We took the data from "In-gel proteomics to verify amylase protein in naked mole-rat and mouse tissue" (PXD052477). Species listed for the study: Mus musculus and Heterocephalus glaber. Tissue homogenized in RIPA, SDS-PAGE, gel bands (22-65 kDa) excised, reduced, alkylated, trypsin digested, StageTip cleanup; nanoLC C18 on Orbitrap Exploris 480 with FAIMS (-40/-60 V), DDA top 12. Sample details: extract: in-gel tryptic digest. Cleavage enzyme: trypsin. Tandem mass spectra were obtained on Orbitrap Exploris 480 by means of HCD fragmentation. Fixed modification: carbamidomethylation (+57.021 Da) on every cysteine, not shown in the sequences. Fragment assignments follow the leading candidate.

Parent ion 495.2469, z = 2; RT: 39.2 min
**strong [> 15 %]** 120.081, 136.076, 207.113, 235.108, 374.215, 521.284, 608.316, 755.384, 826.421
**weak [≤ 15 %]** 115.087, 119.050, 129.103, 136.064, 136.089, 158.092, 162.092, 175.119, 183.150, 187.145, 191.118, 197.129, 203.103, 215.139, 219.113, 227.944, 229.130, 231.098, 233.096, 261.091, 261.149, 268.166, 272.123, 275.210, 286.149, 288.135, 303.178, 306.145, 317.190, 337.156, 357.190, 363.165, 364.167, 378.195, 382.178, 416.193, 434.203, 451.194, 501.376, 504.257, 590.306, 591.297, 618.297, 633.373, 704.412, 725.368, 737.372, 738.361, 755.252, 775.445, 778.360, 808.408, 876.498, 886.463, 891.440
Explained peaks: y7 755.38 | imm. Y 136.08 | y6 608.32 | a2 207.11 | imm. F 120.08 | y8 826.42 | b2 235.11 | y5 521.28 | y4 374.22 | y3 303.18 | y1 175.12 | y4-17 357.19 | y7-18 737.37 | y3-17 286.15 | y7-17 738.36 | b3 382.18 | internal AF-28 191.12 | internal AF 219.11 | y6-18 590.31 | b3-18 364.17 | y5-17 504.26 | y1-17 158.09 | y8-18 808.41 | internal AFS-18 288.14 | internal SFAG 363.17 | y2-17 229.13 | internal AFS 306.15 | y7(2+) 378.20 | y5(2+) 261.15 | b4-18 451.19
Rank 1: YAFSFAGAR [99%]
Chemical formula: C47H64N12O12
Precursor neutral mass: 988.479 Da
Order not fixed by the main ion series: G7-A8